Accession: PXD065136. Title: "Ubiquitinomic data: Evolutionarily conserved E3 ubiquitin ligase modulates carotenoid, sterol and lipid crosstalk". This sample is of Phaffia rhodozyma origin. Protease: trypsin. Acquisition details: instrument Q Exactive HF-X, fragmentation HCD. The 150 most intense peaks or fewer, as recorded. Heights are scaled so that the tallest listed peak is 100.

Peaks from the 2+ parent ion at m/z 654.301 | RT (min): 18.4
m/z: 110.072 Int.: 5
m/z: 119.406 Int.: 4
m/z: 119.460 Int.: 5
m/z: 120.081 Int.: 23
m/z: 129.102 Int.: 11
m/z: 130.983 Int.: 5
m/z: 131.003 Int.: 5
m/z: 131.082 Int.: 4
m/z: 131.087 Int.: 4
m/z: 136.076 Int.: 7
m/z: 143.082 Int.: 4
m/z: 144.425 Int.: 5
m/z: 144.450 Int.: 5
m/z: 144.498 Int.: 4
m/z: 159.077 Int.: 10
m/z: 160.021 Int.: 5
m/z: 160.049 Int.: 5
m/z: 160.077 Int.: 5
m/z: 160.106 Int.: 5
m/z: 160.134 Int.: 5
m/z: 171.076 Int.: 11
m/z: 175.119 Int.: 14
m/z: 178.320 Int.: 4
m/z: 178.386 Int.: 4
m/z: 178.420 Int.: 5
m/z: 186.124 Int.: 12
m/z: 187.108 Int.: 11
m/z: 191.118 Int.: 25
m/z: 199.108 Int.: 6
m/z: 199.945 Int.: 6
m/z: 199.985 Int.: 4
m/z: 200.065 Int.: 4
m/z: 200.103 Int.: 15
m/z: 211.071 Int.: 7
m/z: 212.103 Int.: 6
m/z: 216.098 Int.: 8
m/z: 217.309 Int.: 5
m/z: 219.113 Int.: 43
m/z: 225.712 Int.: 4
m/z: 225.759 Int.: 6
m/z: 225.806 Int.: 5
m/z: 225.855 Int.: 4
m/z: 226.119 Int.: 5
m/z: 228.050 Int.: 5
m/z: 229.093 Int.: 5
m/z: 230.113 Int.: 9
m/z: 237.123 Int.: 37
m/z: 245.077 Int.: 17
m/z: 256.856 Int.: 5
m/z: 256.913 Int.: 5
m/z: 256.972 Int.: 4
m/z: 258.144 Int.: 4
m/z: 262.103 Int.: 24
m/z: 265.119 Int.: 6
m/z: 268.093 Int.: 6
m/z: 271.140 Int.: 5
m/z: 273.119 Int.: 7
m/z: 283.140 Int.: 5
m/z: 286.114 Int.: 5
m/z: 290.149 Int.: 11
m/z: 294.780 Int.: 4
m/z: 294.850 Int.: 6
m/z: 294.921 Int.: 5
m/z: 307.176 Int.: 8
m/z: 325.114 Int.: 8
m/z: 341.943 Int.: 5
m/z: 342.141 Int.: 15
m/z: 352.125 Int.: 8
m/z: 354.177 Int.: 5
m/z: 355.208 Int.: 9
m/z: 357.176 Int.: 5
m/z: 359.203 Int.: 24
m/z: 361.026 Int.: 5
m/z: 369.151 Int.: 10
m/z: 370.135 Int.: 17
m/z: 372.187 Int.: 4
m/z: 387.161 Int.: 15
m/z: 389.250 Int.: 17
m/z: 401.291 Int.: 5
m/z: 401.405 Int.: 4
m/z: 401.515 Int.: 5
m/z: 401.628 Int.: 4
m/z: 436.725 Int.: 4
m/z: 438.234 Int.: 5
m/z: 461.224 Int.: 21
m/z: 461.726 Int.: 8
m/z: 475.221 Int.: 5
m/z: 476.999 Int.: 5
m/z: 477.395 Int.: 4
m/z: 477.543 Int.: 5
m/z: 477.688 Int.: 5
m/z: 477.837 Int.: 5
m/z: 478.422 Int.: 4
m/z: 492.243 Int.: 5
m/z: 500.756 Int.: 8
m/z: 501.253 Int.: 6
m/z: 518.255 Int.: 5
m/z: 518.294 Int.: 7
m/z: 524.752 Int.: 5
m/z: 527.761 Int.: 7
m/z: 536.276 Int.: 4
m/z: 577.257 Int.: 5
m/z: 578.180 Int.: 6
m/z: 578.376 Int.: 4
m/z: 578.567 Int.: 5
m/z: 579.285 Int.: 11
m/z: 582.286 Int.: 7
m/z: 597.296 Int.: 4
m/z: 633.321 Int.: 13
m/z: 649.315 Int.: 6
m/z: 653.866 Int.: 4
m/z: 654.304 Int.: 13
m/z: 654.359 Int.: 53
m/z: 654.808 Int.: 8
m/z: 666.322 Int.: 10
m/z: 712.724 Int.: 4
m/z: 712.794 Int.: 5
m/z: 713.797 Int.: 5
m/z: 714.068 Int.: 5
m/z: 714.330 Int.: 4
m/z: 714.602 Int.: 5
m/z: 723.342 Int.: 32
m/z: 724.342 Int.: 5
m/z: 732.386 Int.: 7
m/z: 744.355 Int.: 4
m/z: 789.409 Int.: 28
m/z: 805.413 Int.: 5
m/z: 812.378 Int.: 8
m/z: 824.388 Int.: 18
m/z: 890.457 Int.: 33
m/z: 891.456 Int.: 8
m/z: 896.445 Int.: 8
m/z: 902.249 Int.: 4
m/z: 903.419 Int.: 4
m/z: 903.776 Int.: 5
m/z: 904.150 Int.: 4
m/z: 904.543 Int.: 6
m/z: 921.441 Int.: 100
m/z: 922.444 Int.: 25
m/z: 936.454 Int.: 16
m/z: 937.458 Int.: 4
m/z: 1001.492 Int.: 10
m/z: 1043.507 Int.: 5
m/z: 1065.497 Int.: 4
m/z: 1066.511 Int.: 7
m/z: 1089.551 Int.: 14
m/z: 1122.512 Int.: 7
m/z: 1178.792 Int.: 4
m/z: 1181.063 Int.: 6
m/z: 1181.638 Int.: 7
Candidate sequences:
  TGGGNPTGSGYPSR (0.99)
Matched intensity: 28% | Cleavages seen: 10 of 13 | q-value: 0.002 | Protein's organism: Phaffia rhodozyma | Precursor neutral mass: 1306.587 Da | Residues the ladder does not order: T1-G2, G10-Y11, P12-S13
What each peak is:
y1 175.12
y3 359.20
y5 579.29
y6 666.32
y7 723.34
y8 824.39
y9 921.44
y9++ 461.22
b2 159.08
b3 216.10
b4 273.12
b5 387.16
b5-H2O 369.15
b5-NH3 370.14
a2 131.08
p++ 654.30
internal GGN 229.09
internal GGGN 286.11
Imm-Y 136.08
y9++ isotope 461.73
p++ isotope 654.81
y7 isotope 724.34
y9 isotope 922.44